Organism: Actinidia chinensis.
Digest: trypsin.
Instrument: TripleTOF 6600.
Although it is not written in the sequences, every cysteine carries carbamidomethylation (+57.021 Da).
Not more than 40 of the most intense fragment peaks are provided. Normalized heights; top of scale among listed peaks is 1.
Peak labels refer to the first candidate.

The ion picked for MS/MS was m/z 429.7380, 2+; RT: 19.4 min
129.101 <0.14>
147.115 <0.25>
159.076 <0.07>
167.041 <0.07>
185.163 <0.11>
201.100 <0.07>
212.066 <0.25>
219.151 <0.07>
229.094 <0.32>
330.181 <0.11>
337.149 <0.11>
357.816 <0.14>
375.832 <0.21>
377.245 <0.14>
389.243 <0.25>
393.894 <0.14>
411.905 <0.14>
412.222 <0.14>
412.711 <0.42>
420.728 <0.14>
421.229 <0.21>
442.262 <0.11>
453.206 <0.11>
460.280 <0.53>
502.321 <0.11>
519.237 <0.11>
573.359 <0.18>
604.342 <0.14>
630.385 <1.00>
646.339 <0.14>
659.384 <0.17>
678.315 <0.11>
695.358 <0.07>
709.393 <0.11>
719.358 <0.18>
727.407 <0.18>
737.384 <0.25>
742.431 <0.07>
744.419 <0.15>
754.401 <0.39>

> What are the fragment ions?
y1-H2O 129.101; y1 147.115; a2 201.100; b2-NH3 212.066; b2 229.094; y3 389.243; prec-H2O++ 420.728; prec-NH3++ 421.229; y4-H2O 442.262; b5-NH3 453.206; y4 460.280; y5 573.359; y6 630.385; y7-NH3 727.407; y7 744.419

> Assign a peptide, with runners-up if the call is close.
NNGLAIEK 0.99

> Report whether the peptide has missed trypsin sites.
No, none.

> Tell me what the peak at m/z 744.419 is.
Identity of m/z 744.419: y7 - the last 7 residues (NGLAIEK), charge 1+.

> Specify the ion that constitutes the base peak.
m/z 630.385 is y6: the last 6 residues (GLAIEK), charge 1+.

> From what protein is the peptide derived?
DNA/RNA-binding protein Alba-like protein (CEY00_Acc32579, A0A2R6P2I1), residues 69 to 76.